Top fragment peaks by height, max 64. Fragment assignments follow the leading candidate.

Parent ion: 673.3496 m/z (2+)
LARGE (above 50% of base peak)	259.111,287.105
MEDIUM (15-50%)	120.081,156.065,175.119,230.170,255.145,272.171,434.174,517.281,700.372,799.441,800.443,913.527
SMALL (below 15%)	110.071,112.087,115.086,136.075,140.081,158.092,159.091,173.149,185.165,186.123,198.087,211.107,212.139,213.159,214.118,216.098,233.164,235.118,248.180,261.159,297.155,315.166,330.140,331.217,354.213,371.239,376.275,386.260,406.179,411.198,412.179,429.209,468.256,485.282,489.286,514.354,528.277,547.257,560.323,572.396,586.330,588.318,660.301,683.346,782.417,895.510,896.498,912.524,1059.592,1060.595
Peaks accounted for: 175.12 y1, 272.17 y2, 371.24 y3, 485.28 y4, 586.33 y5, 700.37 y6, 799.44 y7, 912.52 y8, 1059.59 y9, 287.11 b2, 434.17 b3, 547.26 b4, 158.09 y1-NH3, 255.15 y2-NH3, 354.21 y3-NH3, 468.26 y4-NH3, 683.35 y6-NH3, 782.42 y7-NH3, 259.11 a2, 406.18 a3, 185.17 int(IV-CO), 186.12 int(VN-CO), 198.09 int(NT-H2O), 213.16 int(IV), 214.12 int(VN), 216.10 int(NT), 233.16 int(FI-CO), 261.16 int(FI), 297.16 int(VNT-H2O), 315.17 int(VNT), 330.14 int(NTN), 429.21 int(VNTN), 112.09 imm. R-NH3, 120.08 imm. F
Match: (+42.01)-PM(+15.99)FIVNTNVPR [confident]
PTMs: acetylation on the N-terminus and oxidation on M2 | Monoisotopic mass: 1344.6860 Da | Intensity explained: 67% | Bonds covered: 9 of 10 | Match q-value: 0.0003 | Protein match: Macrophage migration inhibitory factor (Mif, P34884) | Measured neutral mass: 1344.685 Da | Order not shown by the fragments: P1-M2

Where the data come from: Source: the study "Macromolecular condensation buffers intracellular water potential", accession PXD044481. Sample: Mus musculus. The sample: material: primary lung fibroblasts; tmt channels: control, hypoosmotic, hyperosmotic, low temperature, high temperature (duplicates) mixed in one run. The peptides come from proteins digested with trypsin. Fragmentation by HCD; spectra measured on Q Exactive.